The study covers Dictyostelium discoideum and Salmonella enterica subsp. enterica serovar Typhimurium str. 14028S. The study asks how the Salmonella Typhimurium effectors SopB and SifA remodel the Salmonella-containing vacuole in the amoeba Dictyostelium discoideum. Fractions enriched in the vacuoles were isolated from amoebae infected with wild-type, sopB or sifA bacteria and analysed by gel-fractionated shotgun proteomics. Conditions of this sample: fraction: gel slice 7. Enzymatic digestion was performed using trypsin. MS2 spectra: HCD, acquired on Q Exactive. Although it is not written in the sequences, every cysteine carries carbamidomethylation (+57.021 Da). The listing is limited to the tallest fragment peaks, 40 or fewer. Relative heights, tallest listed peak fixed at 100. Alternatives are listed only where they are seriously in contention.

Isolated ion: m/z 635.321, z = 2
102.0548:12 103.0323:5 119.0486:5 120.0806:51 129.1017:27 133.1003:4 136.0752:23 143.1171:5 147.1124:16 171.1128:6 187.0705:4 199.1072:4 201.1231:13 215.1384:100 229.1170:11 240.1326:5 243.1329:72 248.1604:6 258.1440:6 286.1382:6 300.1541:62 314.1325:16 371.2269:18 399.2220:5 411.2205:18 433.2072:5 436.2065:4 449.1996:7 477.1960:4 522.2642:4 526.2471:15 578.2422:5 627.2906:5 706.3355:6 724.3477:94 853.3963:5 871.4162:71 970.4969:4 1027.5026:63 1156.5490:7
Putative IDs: {"IEGVFPTN(+0.98)YTK": "99%"}
Elemental formula: C59H88N12O19
Theoretical neutral mass: 1268.6289 Da
Backbone bonds with an ion: 10 of 10
Measured neutral mass: 1268.627 Da
Residues the ladder does not order: none
Fragment assignments:
102.0548 12 imm E
103.0323 5 none
119.0486 5 none
120.0806 51 imm F
129.1017 27 y1-H2O
133.1003 4 none
136.0752 23 imm Y
143.1171 5 none
147.1124 16 y1
171.1128 6 int. PT-CO
187.0705 4 int. EG
199.1072 4 int. PT
201.1231 13 none
215.1384 100 a2
229.1170 11 none
240.1326 5 none
243.1329 72 b2
248.1604 6 y2
258.1440 6 none
286.1382 6 int. EGV
300.1541 62 b3
314.1325 16 int. PTN(+0.98)
371.2269 18 a4
399.2220 5 b4
411.2205 18 y3
433.2072 5 int. EGVF
436.2065 4 y7++
449.1996 7 none
477.1960 4 int. PTN(+0.98)Y
522.2642 4 none
526.2471 15 y4
578.2422 5 int. PTN(+0.98)YT
627.2906 5 y5
706.3355 6 y6-H2O
724.3477 94 y6
853.3963 5 y7-H2O
871.4162 71 y7
970.4969 4 y8
1027.5026 63 y9
1156.5490 7 y10